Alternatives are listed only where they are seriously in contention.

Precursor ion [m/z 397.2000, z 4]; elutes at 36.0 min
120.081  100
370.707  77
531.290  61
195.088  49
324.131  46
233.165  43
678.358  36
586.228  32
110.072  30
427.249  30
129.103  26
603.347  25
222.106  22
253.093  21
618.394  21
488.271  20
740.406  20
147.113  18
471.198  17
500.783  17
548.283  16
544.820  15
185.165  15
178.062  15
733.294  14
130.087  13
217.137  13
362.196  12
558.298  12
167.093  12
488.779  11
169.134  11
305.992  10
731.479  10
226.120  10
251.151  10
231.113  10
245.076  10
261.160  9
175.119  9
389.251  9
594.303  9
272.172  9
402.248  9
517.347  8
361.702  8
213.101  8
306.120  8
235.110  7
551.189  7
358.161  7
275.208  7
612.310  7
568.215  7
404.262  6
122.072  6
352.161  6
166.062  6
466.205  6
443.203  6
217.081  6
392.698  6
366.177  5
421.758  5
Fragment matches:
y1: 147.113
y2: 275.208
y3: 389.251
y5: 603.347
y6: 740.406
y6++: 370.707
y7++: 427.249
y8++: 500.783
y9++: 558.298
b2: 195.088
b3: 324.131
b4: 471.198
b5: 586.228
b6: 733.294
y1-H2O: 129.103
y1-NH3: 130.087
y6-H2O++: 361.702
y6-NH3++: 362.196
b3-H2O: 306.120
b5-H2O: 568.215
a2: 167.093
a4: 443.203
prec-H2O++++: 392.698
int(FI-CO): 233.165
int(IH): 251.151
int(HD): 253.093
int(FI): 261.160
int(HDV): 352.161
int(IHD): 366.177
int(HDVN): 466.205
immonium H: 110.072
immonium F: 120.081
Candidates, best first: {"GHEFDFIHDVNKK": 0.99}
Mods: none
Molecular formula: C72H104N20O21
Monoisotopic mass: 1584.7685 Da
Precursor mass error: +1.5 ppm
Intensity explained: 63%
Cleavages seen: 10 of 12
Source protein: Lactadherin (MFGE8, Q08431)
Protein positions: 166-178
Residues the ladder does not order: G1-H2, D9-V10

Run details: Source organism: Homo sapiens. Method used for fragmentation: HCD.